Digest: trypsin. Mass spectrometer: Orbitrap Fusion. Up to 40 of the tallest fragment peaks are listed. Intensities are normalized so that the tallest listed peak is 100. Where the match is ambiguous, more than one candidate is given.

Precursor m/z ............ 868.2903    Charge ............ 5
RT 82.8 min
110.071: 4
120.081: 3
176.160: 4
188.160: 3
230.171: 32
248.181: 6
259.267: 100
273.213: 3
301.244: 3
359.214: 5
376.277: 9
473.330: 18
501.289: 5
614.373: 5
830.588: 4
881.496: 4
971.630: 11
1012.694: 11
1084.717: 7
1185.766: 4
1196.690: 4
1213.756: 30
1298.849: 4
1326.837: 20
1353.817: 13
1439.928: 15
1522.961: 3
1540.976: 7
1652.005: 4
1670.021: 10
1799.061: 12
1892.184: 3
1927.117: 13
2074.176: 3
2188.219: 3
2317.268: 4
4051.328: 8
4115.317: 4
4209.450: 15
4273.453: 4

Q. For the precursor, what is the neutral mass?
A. Computed: 4336.415 Da. Method: (m/z − 1.00728) × 5.

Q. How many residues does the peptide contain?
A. Residue count: 27.

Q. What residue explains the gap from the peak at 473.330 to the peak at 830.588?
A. The match is lysine (K) with a TMT 6/10/11-plex tag: gap 357.258, residue mass 357.258.

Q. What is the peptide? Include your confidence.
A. (tmt)-EAALK(tmt)LELLTEEQFNEM(ox)VK(tmt)PEDM(ox)VK(tmt)PK(tmt)
How sure: 0.99
Other contenders: none

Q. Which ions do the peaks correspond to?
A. whole tag 230.171; b7 1213.756; b8 1326.837; y2 473.330; b9 1439.928; y8-CH4SO 1353.817; b13 1927.117; b12 1799.061; b5 971.630; y5-CH4SO 1012.694; b11 1670.021; y1 376.277; b6 1084.717; b10 1540.976; b1 359.214; b3 501.289; b4 614.373; a7 1185.766; a8 1298.849; y3 830.588; b16 2317.268; b11-H2O 1652.005; F immonium 120.081; b10-H2O 1522.961; b14 2074.176; b15 2188.219